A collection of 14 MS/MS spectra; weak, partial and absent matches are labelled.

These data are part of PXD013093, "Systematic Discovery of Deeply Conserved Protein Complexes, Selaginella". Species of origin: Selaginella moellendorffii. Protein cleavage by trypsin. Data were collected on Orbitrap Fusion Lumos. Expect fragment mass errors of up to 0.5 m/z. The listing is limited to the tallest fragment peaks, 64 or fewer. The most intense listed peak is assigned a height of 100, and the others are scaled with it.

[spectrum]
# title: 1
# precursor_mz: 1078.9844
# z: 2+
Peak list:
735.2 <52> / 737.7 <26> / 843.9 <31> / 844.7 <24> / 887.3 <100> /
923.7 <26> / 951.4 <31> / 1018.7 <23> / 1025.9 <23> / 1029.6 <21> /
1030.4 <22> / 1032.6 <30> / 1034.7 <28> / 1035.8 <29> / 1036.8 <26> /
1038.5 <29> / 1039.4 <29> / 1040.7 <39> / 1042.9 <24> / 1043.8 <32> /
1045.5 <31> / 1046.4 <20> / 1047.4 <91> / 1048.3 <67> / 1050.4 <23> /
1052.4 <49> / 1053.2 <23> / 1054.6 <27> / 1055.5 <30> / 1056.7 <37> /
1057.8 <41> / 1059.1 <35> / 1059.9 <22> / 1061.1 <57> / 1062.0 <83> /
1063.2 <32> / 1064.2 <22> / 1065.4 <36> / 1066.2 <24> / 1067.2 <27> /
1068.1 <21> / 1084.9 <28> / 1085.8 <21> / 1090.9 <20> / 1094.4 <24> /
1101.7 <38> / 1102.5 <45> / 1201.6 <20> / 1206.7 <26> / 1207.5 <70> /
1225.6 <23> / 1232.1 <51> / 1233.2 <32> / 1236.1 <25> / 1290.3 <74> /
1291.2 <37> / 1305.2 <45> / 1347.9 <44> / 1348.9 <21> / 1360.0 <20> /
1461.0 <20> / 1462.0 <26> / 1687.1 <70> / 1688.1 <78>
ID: SPATNPELNMYWADATM[Oxidation]TK
Certainty: strong, 85%
Not ruled out: another sequence or form (very weak, 15%)
Calculated mass: 2155.9554 Da
Explained intensity: 18%
Measured neutral mass: 2155.954 Da
Assigned peaks: y9 (1102.5), y11 (1347.9), y12 (1461.0), y14 (1687.1), y14++ (843.9), y18++ (1035.8), b10 (1055.5), b10-NH3 (1038.5), b11-NH3 (1201.6), y11 13C (1348.9), y14 13C (1688.1)

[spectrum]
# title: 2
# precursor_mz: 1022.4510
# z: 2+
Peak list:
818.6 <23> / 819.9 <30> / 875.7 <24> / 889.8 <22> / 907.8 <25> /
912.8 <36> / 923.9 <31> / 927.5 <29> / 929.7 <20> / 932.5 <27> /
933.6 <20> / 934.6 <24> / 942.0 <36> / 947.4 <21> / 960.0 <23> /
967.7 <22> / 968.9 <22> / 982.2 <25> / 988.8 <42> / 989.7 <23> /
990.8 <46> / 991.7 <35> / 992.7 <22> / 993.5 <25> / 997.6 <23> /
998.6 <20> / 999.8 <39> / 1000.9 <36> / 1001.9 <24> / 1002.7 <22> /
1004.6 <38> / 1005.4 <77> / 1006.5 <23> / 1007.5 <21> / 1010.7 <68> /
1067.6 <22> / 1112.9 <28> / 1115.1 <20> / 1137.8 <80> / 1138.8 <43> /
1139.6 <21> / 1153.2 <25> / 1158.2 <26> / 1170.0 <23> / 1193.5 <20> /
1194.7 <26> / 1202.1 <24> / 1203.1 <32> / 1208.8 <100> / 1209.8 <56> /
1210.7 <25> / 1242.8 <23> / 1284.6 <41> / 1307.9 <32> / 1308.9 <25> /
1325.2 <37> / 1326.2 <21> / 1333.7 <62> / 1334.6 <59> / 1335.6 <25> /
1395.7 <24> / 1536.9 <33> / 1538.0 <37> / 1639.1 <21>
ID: YGWTGGDVAFDTYFSMAR
Certainty: strong, 90%
Calculated mass: 2042.8833 Da
Explained intensity: 29%
Measured neutral mass: 2042.887 Da
Assigned peaks: y7 (875.7), y8 (990.8), y9 (1137.8), y10 (1208.8), y11 (1307.9), y14 (1536.9), y16++ (912.8), b8-H2O (818.6), a12 (1242.8), y8 13C (991.7), y9 13C (1138.8), y10 13C (1209.8), y11 13C (1308.9), y14 13C (1538.0)

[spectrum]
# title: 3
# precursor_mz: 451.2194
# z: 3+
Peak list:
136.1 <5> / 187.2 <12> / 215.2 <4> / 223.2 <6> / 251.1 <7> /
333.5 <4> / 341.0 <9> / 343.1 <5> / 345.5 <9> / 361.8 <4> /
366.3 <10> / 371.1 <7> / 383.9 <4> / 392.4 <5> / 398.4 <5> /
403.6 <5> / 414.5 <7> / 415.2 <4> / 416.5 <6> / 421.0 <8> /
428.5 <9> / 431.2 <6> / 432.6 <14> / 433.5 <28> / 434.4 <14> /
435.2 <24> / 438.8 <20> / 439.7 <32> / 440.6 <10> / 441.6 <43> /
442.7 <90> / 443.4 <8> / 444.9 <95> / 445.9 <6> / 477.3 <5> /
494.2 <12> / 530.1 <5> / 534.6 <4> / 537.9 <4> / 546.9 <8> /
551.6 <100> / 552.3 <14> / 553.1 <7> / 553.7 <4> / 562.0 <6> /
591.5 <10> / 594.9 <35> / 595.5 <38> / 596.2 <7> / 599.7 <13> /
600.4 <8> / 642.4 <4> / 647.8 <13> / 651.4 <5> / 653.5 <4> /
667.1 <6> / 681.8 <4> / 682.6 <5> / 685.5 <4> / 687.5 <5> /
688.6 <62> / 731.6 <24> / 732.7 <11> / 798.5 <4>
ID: YSDFVWLHER
Certainty: strong, 90%
Calculated mass: 1350.6357 Da
Explained intensity: 17%
Measured neutral mass: 1350.636 Da
Assigned peaks: y7++ (494.2), y8++ (551.6), y9++ (594.9), b2 (251.1), b3 (366.3)

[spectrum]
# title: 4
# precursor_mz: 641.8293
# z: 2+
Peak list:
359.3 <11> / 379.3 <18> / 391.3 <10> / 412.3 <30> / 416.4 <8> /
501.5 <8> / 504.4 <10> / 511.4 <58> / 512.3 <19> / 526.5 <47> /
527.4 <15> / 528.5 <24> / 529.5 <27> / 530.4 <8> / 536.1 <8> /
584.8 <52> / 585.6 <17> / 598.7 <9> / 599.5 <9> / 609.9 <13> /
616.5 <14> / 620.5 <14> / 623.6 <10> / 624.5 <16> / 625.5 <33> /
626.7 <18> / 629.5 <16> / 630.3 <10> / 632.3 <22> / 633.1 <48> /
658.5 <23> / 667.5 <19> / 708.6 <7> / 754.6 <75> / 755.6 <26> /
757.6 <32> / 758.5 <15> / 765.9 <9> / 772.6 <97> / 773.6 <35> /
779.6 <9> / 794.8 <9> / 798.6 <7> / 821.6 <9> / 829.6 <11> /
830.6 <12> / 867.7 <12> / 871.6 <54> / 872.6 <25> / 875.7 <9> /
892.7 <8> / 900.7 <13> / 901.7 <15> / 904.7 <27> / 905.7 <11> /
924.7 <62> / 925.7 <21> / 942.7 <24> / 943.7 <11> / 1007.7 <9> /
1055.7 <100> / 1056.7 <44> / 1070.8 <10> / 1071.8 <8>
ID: NIMGISYLDTR
Certainty: very strong, 99%
Calculated mass: 1281.6387 Da
Explained intensity: 43%
Measured neutral mass: 1281.644 Da
Assigned peaks: y3 (391.3), y4 (504.4), y5 (667.5), y6 (754.6), y7 (867.7), y8 (924.7), y9 (1055.7), y9++ (528.5), b3 (359.3), b4 (416.4), b5 (529.5), b6 (616.5), b7 (779.6), b8 (892.7), b9 (1007.7), b5-H2O (511.4), a5 (501.5), prec-H2O++ (633.1), b5-H2O 13C (512.3), b5 13C (530.4), y6 13C (755.6), y8 13C (925.7), y9 13C (1056.7)

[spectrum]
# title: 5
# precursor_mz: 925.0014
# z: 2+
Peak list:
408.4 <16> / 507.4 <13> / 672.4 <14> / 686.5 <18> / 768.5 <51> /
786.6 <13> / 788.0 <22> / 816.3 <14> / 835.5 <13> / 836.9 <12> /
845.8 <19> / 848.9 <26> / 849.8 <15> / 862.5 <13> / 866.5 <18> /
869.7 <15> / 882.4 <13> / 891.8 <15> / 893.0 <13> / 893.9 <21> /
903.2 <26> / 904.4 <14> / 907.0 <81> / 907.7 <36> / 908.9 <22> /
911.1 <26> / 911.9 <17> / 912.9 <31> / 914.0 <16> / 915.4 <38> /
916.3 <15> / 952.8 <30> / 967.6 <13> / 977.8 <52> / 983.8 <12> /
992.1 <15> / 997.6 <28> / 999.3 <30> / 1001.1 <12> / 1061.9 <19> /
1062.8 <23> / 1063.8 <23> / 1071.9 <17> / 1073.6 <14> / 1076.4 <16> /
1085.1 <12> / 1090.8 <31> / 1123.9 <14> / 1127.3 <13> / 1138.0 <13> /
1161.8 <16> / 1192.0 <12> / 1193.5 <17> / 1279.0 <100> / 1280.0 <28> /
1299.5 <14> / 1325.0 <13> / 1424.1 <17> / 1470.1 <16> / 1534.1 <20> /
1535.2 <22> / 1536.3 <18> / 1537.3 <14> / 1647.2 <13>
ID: LAGESISTLEDLIVGFGK
Certainty: strong, 90%
Calculated mass: 1847.9880 Da
Explained intensity: 24%
Measured neutral mass: 1847.988 Da
Assigned peaks: y4 (408.4), y5 (507.4), y8 (848.9), y9 (977.8), y10 (1090.8), y11 (1192.0), y12 (1279.0), b10-H2O (983.8), b13-H2O (1325.0), b14-H2O (1424.1), y8 13C (849.8), y12 13C (1280.0)

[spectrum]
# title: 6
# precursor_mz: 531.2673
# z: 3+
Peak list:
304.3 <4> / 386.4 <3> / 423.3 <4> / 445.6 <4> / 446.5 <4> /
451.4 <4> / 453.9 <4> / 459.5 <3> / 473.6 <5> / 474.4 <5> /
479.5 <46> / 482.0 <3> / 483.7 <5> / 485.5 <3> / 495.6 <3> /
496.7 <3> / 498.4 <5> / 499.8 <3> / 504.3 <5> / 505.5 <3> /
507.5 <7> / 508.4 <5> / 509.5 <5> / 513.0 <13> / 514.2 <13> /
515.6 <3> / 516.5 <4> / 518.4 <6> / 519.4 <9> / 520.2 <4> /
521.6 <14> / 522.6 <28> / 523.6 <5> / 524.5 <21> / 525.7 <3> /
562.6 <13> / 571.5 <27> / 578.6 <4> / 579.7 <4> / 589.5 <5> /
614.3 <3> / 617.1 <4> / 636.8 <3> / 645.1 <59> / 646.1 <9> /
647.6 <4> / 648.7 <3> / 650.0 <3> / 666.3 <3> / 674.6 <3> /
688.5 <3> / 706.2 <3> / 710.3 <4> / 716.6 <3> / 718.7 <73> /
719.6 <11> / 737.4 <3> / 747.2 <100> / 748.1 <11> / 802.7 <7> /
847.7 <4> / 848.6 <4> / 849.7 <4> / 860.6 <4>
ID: VGFFQANLTHDNTK
Certainty: strong, 95%
Calculated mass: 1590.7791 Da
Explained intensity: 49%
Measured neutral mass: 1590.780 Da
Assigned peaks: y5 (614.3), y10++ (571.5), y11++ (645.1), y12++ (718.7), y12+++ (479.5), y13++ (747.2), b3 (304.3)

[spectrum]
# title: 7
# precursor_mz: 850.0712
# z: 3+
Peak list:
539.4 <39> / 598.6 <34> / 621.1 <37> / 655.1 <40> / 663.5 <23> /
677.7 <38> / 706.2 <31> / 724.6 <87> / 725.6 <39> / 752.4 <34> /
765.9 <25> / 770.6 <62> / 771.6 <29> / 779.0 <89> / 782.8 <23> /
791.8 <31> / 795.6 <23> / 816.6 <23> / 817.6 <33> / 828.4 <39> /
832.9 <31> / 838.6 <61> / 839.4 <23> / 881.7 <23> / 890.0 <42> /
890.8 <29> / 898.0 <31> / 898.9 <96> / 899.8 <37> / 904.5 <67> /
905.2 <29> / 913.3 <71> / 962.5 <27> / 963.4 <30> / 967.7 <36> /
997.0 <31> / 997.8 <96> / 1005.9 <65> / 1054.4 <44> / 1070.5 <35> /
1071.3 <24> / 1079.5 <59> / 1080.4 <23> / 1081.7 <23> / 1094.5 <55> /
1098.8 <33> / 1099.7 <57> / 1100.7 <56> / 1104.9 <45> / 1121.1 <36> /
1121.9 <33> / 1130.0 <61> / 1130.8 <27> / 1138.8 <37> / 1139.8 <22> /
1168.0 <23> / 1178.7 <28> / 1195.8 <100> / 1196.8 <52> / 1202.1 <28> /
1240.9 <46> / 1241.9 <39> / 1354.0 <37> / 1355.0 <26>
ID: SVHVSFLPDEEIGGNDGAGQFTGSK
Certainty: strong, 90%
Calculated mass: 2547.1878 Da
Explained intensity: 43%
Measured neutral mass: 2547.192 Da
Assigned peaks: y5 (539.4), y7 (724.6), y8 (795.6), y10 (967.7), y11 (1081.7), y12 (1138.8), y13 (1195.8), y13++ (598.6), y14++ (655.1), y18++ (890.0), b7 (770.6), b11 (1240.9), b11++ (621.1), b12++ (677.7), b13++ (706.2), b15++ (791.8), b18++ (913.3), b20++ (1005.9), b22++ (1130.0), y13-NH3 (1178.7), b15-H2O++ (782.8), y7 13C (725.6), b7 13C (771.6), y12 13C (1139.8), y13 13C (1196.8), b11 13C (1241.9)

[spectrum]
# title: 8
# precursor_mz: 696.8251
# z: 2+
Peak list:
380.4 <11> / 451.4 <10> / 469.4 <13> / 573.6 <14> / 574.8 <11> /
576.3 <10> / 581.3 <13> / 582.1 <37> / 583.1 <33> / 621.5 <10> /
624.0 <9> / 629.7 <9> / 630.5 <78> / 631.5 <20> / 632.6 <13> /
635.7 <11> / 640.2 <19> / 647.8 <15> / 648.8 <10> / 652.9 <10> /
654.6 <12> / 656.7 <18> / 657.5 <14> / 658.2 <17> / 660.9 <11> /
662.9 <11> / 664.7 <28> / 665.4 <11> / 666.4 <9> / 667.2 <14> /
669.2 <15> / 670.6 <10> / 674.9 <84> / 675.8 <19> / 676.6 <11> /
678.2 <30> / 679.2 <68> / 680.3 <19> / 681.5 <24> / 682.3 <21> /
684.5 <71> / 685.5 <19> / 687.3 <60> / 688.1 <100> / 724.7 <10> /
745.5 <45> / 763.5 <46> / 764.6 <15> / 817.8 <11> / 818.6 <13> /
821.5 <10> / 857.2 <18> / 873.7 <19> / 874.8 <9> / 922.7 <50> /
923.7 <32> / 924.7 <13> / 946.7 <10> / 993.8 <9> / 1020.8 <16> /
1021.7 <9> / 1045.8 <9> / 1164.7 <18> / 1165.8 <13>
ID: VEGSFQDPGQSNK
Certainty: very strong, 98%
Calculated mass: 1391.6317 Da
Explained intensity: 25%
Protein: VWFA domain-containing protein (SELMODRAFT_444452, D8SAP2)
Position in protein: 337-349
Measured neutral mass: 1391.636 Da
Assigned peaks: y6 (630.5), y7 (745.5), y9 (1020.8), y11 (1164.7), b7 (763.5), prec-H2O++ (688.1), y6 13C (631.5), b7 13C (764.6), y9 13C (1021.7), y11 13C (1165.8)

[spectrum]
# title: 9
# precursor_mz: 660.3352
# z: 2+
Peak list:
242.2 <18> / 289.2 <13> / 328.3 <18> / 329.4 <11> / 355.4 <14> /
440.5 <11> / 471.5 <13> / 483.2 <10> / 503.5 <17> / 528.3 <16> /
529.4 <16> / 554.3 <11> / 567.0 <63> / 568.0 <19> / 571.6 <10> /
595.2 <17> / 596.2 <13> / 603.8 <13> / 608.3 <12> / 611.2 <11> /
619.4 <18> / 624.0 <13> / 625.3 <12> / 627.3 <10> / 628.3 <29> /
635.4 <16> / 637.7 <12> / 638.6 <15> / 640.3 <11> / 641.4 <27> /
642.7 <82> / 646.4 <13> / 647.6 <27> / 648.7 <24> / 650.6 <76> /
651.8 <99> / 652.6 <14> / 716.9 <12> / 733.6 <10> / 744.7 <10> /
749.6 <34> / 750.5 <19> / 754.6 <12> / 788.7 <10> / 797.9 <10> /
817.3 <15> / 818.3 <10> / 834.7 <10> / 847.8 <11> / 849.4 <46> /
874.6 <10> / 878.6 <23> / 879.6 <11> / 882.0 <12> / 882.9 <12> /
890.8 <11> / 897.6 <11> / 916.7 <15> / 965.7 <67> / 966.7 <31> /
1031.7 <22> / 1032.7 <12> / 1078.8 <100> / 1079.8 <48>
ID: LQLSEVM[Oxidation]VDNR
Certainty: very strong, 99%
Calculated mass: 1318.6551 Da
Explained intensity: 42%
Protein: Uncharacterized protein (SELMODRAFT_271490, D8SDK0)
Position in protein: 159-169
Measured neutral mass: 1318.656 Da
Assigned peaks: y4 (503.5), y5 (650.6), y6 (749.6), y7 (878.6), y8 (965.7), y9 (1078.8), b3 (355.4), b5 (571.6), b8 (916.7), b9 (1031.7), prec-H2O++ (651.8), y6 13C (750.5), y7 13C (879.6), y8 13C (966.7), b9 13C (1032.7), y9 13C (1079.8)

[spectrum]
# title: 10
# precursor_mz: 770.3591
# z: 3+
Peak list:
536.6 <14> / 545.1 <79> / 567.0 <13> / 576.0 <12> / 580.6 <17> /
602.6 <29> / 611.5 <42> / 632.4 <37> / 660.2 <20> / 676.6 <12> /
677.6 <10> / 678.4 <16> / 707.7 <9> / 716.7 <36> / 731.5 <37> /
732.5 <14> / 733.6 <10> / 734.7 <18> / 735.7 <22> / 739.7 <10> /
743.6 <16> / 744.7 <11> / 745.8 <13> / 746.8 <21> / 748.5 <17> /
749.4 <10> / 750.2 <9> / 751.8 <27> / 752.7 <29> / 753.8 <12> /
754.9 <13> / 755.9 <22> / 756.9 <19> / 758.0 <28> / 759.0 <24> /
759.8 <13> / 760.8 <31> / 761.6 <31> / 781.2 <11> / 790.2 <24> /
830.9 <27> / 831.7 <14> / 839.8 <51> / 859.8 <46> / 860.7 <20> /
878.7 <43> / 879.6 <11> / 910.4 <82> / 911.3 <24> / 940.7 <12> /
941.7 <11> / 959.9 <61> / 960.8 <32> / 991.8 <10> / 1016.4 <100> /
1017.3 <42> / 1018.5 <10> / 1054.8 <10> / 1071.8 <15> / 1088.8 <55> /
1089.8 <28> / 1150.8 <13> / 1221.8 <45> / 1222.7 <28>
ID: NSDVVHM[Oxidation]TSYAPLFVNNNDR
Certainty: strong, 90%
Calculated mass: 2308.0542 Da
Explained intensity: 41%
Measured neutral mass: 2308.055 Da
Assigned peaks: y5 (632.4), y6 (731.5), y7 (878.7), y8 (991.8), y9 (1088.8), y9++ (545.1), y10++ (580.6), y18++ (1054.8), b10 (1150.8), b10++ (576.0), b11 (1221.8), b11++ (611.5), b12++ (660.2), b13++ (716.7), b14++ (790.2), b15++ (839.8), b11-H2O++ (602.6), b13-H2O++ (707.7), b14-H2O++ (781.2), y6 13C (732.5), y7 13C (879.6), y9 13C (1089.8), b11 13C (1222.7)

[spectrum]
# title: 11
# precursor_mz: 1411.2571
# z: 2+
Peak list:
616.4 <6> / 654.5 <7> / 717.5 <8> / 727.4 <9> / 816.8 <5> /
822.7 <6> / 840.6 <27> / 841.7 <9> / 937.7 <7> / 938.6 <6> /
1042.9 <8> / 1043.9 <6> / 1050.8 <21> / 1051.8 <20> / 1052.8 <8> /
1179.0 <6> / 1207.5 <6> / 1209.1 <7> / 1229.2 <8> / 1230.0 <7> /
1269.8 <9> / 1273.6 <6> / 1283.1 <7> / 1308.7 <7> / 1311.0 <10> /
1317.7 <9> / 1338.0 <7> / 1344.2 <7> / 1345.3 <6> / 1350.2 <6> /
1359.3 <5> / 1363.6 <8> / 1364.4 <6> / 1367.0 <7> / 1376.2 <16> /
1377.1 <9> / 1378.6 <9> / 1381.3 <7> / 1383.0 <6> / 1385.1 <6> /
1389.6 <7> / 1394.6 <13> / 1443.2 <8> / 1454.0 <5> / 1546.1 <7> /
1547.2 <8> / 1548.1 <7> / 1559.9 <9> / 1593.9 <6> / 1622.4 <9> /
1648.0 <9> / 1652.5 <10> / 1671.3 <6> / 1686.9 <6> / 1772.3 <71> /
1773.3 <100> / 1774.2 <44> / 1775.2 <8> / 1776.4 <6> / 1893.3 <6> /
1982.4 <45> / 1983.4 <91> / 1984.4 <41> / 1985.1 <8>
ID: LPAAVSDGEPIPEGLFWLLVTGEVPSK
Certainty: strong, 85%
Not ruled out: another sequence or form (very weak, 15%)
Calculated mass: 2820.4949 Da
Explained intensity: 33%
Measured neutral mass: 2820.500 Da
Assigned peaks: y6 (616.4), y7 (717.5), y8 (816.8), y10 (1042.9), y11 (1229.2), y12 (1376.2), y14 (1546.1), y16 (1772.3), y18 (1982.4), b7 (654.5), b9 (840.6), b10 (937.7), b11 (1050.8), b16 (1593.9), b18 (1893.3), b9-H2O (822.7), b9 13C (841.7), y10 13C (1043.9), y11 13C (1230.0), y12 13C (1377.1)

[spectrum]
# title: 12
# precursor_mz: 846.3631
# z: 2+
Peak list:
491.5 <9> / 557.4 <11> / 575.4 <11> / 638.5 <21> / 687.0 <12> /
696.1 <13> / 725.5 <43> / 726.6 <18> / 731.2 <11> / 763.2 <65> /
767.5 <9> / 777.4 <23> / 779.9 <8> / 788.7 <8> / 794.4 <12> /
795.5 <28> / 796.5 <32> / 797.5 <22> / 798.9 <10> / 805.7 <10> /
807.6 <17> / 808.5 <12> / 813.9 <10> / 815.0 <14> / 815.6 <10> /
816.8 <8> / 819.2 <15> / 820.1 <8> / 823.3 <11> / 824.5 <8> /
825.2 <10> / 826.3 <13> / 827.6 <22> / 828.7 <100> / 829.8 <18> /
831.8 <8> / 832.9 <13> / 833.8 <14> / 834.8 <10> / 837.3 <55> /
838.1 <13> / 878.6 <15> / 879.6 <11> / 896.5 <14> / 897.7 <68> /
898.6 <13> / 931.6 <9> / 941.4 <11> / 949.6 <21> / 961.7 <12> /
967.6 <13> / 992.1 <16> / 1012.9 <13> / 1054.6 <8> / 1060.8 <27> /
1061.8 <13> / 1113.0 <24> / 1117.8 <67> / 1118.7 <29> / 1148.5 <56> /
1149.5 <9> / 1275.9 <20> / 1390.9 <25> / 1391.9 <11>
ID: DWDGTGYTASFDTQK
Certainty: very strong, 99%
Calculated mass: 1690.7111 Da
Explained intensity: 49%
Measured neutral mass: 1690.712 Da
Assigned peaks: y4 (491.5), y6 (725.5), y7 (796.5), y8 (897.7), y9 (1060.8), y10 (1117.8), y12 (1275.9), y13 (1390.9), y13++ (696.1), b5 (575.4), b7 (795.5), b8 (896.5), b9 (967.6), b10 (1054.6), y14-H2O++ (779.9), b5-H2O (557.4), b7-H2O (777.4), b8-H2O (878.6), b9-H2O (949.6), a7 (767.5), y5 or y12++ (638.5), prec-H2O++ (837.3), y6 13C (726.6), y8 13C (898.6), y9 13C (1061.8), y10 13C (1118.7), y13 13C (1391.9)

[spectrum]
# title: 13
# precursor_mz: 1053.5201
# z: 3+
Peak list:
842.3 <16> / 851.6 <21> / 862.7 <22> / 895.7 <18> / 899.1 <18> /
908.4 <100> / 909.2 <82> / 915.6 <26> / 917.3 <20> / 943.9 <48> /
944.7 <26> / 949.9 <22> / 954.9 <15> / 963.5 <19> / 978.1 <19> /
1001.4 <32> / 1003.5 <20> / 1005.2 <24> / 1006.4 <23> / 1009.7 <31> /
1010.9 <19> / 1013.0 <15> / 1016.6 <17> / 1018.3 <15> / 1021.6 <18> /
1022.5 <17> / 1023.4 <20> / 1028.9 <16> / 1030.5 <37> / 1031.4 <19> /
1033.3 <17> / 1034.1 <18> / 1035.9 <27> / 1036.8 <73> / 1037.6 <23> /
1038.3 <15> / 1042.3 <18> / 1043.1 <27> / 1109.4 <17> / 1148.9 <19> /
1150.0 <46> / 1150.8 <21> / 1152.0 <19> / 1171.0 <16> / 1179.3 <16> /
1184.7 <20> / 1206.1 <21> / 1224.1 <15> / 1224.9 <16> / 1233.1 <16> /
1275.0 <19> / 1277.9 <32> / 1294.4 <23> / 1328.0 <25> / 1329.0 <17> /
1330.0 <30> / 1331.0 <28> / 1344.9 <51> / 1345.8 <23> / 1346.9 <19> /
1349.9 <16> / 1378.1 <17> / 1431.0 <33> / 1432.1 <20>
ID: GFEAGGQNTPSNIAPWTPVGSSSDVLLATER
Certainty: weak, 60%
Not ruled out: another sequence or form (weak, 40%)
Measured neutral mass: 3157.538 Da
Assigned peaks: y14 (1431.0), y17++ (908.4), y18++ (943.9), b9 (862.7), b14 (1344.9), b19++ (963.5), y27++ or b28++ (1378.1), b14 13C (1345.8), y14 13C (1432.1)

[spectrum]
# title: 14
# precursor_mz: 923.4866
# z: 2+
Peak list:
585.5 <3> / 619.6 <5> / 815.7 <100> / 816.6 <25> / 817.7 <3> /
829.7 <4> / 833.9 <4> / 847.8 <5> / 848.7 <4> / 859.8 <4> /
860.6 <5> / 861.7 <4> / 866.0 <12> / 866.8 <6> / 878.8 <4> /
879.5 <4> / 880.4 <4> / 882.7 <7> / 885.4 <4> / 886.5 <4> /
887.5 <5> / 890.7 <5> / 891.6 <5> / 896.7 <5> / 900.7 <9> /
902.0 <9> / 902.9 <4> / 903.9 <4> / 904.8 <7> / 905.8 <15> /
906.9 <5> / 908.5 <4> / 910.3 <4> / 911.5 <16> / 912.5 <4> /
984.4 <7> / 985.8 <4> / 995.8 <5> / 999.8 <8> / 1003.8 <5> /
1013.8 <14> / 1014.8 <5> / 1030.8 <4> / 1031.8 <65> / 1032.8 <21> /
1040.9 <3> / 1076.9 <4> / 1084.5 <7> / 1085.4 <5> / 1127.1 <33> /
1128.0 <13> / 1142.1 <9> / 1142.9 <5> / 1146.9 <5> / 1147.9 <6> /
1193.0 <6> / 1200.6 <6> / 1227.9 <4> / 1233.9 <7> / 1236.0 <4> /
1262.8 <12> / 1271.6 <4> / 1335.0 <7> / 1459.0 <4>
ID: AVEVLTSM[Oxidation]AIPVELSDR
Certainty: strong, 90%
Calculated mass: 1844.9554 Da
Explained intensity: 49%
Measured neutral mass: 1844.959 Da
Assigned peaks: y5 (619.6), y7 (815.7), y9 (999.8), y10 (1146.9), y11 (1233.9), y12 (1335.0), b8 (847.8), b10 (1031.8), b12 (1227.9), b9-H2O (900.7), b10-H2O (1013.8), a9 (890.7), a10 (1003.8), y7 13C (816.6), b10-H2O 13C (1014.8), b10 13C (1032.8)